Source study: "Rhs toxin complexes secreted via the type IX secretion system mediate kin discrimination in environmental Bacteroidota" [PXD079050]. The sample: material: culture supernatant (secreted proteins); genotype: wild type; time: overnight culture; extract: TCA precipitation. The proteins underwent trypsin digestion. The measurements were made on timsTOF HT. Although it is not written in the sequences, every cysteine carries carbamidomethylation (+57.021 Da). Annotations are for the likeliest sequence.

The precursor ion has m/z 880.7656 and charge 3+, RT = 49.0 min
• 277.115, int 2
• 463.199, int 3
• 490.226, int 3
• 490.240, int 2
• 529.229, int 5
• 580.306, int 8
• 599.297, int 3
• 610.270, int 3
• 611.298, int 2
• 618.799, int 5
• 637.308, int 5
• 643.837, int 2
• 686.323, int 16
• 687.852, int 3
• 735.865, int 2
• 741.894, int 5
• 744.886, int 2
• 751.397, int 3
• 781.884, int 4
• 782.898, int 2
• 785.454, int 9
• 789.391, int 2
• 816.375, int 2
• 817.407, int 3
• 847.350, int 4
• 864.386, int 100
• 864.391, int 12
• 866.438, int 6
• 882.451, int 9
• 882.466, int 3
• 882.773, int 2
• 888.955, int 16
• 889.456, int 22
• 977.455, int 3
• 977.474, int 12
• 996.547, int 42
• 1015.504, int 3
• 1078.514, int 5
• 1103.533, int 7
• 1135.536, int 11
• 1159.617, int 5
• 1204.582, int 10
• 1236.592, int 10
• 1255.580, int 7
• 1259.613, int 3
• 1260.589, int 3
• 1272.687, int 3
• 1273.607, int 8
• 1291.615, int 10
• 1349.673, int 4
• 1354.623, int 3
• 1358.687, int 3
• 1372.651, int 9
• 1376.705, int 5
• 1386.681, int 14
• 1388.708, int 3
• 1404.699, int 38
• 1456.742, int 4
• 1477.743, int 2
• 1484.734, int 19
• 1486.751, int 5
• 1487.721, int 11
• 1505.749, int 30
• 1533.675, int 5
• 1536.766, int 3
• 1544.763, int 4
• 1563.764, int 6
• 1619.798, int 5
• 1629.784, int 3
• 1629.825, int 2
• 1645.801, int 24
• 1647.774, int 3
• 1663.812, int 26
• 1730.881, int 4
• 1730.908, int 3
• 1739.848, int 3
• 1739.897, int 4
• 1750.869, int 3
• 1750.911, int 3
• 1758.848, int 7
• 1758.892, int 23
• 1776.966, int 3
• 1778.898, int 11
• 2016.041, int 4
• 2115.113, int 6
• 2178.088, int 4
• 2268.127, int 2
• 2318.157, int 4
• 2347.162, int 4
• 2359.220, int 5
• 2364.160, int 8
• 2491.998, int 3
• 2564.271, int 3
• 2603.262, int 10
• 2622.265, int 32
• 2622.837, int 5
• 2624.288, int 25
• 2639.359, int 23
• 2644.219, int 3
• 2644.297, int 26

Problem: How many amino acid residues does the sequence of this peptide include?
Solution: 22 residues long.

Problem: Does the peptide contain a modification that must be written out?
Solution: Yes, this peptide carries deamidation on N6.

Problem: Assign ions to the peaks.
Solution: y4 490.226 | y7 864.386 | y8 977.474 | y9 1078.514 | y10 1135.536 | y11 1236.592 | y11(2+) 618.799 | y12 1349.673 | y19 2178.088 | y20 2364.160 | b2 277.115 | b3 463.199 | b4 610.270 | b8 1103.533 | b9 1204.582 | b10 1291.615 | b11 1404.699 | b12 1505.749 | b13(2+) 781.884 | b14 1663.812 | b15(2+) 888.955 | y7-NH3 847.350 | y15-NH3(2+) 817.407 | y20-NH3 2347.162 | b10-H2O 1273.607 | b10-H2O(2+) 637.308 | b11-H2O 1386.681 | b12-H2O 1487.721 | b13-H2O 1544.763 | b14-H2O 1645.801 | b15-H2O 1758.892 | a11 1376.705 | a12 1477.743 | b15(2+) isotope 889.456

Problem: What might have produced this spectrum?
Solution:
* FEWFKN(deam)HLTSLTGTLPNYDNNK | high, 95%

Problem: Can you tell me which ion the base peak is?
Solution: m/z 864.386 is y7: the last 7 residues (PNYDNNK), charge 1+.